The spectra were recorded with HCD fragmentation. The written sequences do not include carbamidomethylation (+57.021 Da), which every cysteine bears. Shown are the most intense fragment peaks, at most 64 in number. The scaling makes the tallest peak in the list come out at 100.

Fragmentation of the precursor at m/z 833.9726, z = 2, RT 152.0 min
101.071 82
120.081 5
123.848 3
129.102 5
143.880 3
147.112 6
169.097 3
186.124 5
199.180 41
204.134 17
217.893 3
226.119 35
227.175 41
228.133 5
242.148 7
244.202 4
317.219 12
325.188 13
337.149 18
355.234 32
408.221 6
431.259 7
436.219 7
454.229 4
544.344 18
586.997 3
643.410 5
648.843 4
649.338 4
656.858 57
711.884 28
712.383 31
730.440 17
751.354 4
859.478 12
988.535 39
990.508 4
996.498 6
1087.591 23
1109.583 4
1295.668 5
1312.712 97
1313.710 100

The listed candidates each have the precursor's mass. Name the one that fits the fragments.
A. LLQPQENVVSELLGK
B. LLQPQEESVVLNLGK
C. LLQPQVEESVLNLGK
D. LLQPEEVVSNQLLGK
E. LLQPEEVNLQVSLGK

C, that is, LLQPQVEESVLNLGK.

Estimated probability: 99%
Identified fragments: 147.112 (y1) | 204.134 (y2) | 317.219 (y3) | 431.259 (y4) | 544.344 (y5) | 643.410 (y6) | 730.440 (y7) | 859.478 (y8) | 988.535 (y9) | 1087.591 (y10) | 1312.712 (y12) | 656.858 (y12^2) | 227.175 (b2) | 355.234 (b3) | 129.102 (y1-H2O) | 186.124 (y2-H2O) | 1295.668 (y12-NH3) | 711.884 (y13-H2O^2) | 712.383 (y13-NH3^2) | 199.180 (a2) | 226.119 (QP internal) | 228.133 (QV internal) | 242.148 (LQ internal) | 325.188 (PQV internal) | 454.229 (PQVE internal) | 101.071 (imm. Q) | 1313.710 (y12 iso1)